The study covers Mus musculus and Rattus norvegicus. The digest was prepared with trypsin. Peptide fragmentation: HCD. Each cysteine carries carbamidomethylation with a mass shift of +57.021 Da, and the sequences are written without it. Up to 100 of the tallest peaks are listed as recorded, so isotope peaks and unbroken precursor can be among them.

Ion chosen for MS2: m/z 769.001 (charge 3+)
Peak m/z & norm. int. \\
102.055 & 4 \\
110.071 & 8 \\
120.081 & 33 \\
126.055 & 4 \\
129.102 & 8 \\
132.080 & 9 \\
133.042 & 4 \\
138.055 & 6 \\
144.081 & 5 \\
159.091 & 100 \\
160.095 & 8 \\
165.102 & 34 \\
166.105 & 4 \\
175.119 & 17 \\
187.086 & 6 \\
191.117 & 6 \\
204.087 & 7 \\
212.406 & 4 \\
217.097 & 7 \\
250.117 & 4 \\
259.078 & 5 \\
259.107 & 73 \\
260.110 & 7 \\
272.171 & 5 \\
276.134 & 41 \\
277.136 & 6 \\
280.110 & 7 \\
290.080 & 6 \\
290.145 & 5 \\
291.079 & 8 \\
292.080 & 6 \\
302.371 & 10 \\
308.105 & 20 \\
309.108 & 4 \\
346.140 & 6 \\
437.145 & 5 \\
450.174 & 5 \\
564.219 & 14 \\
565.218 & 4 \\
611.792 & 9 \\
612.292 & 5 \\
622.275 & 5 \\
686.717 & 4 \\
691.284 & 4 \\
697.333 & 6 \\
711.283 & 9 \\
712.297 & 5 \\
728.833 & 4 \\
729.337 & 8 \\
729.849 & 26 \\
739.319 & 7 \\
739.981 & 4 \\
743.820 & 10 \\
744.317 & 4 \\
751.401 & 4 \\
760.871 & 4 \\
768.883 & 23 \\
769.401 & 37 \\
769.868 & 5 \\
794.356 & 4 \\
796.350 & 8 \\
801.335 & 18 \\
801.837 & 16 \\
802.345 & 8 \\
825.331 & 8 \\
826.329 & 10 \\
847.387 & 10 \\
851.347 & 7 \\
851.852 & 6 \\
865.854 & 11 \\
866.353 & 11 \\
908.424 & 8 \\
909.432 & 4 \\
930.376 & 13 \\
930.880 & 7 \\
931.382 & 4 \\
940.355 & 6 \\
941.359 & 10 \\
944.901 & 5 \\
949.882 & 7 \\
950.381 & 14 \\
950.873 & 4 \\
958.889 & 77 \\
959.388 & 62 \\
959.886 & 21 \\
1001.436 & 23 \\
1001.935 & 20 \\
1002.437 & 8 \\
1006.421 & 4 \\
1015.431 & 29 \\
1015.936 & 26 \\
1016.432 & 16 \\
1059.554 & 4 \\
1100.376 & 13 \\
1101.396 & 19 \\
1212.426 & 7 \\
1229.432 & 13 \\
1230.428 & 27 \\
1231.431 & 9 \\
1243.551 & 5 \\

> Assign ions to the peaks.
imm(E): 102.055
imm(H): 110.071
imm(W): 159.091
imm(W) isotope: 160.095
y2: 276.134
y2 isotope: 277.136
b11++: 622.275
b6: 691.284
y19+++: 739.981
b13++: 743.820
b13++ isotope: 744.317
b14++: 801.335
b14++ isotope: 801.837
b14++ 2nd isotope: 802.345
b7: 847.387
b15++: 865.854
b15++ isotope: 866.353
b16++: 930.376
b16++ isotope: 930.880
b16++ 2nd isotope: 931.382
b17-H2O++: 949.882
b17-NH3++: 950.381
b17-NH3++ isotope: 950.873
b17++: 958.889
b17++ isotope: 959.388
b17++ 2nd isotope: 959.886
b18-H2O++: 1006.421
b18++: 1015.431
b18++ isotope: 1015.936
b18++ 2nd isotope: 1016.432
b11: 1243.551

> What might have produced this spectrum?
SQHSNHRPSPDQDDEEGIWA, high, 99%
Probable second peptide in the scan: FCECDNFNCDR/2 at m/z 768.77, with y1 175.119, y2 290.145, b2 308.105, b3 437.145, y3 450.174, y4 564.219, y5 711.283, y6 825.331, y7 940.355, y8 1100.376, y9 1229.432